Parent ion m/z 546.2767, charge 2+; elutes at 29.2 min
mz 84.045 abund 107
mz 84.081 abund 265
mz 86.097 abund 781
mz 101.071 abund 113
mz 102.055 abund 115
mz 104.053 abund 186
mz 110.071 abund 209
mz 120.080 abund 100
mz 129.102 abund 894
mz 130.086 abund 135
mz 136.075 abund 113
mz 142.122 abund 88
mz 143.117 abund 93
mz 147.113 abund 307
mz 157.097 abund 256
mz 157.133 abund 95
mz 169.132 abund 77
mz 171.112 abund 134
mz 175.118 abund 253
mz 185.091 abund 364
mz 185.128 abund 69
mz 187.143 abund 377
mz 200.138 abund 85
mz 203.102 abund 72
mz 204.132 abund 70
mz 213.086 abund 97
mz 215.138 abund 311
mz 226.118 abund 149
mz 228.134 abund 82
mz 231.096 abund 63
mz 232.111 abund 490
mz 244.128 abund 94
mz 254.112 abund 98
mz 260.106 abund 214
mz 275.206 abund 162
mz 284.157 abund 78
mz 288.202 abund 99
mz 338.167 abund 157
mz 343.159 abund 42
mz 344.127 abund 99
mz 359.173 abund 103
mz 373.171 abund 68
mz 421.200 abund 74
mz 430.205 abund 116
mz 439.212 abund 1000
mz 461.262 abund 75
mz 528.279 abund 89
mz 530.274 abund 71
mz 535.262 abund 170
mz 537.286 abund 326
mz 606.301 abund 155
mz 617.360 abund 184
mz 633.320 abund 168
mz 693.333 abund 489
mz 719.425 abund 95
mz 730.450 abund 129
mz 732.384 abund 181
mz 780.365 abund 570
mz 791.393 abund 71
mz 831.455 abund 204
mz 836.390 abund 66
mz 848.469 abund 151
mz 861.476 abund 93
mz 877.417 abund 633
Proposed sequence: LTPSSASLC(cam)R
Estimated confidence: 0.90
Mods: carbamidomethylation on C9; Monoisotopic mass: 1090.5441 Da; Mass error: -4.8 ppm; Intensity explained: 40%; Bonds covered: 6 of 9; Residues whose order the peaks leave open: L1-T2, S7-C9
Fragment annotation: {"439.21": "y(8)++", "86.10": "L/I immonium", "877.42": "y(8)", "780.37": "y(7)", "693.33": "y(6)", "187.14": "a(2)", "215.14": "b(2)", "175.12": "y(1)", "535.26": "y(4)", "338.17": "y(6)-H2O++", "606.30": "y(5)", "430.21": "y(8)-H2O++", "373.17": "internal TPSS", "343.16": "internal PSSA"}

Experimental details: The sample under study is from Nasonia vitripennis. Enzymatic digestion was performed using trypsin. The data come from Q Exactive HF.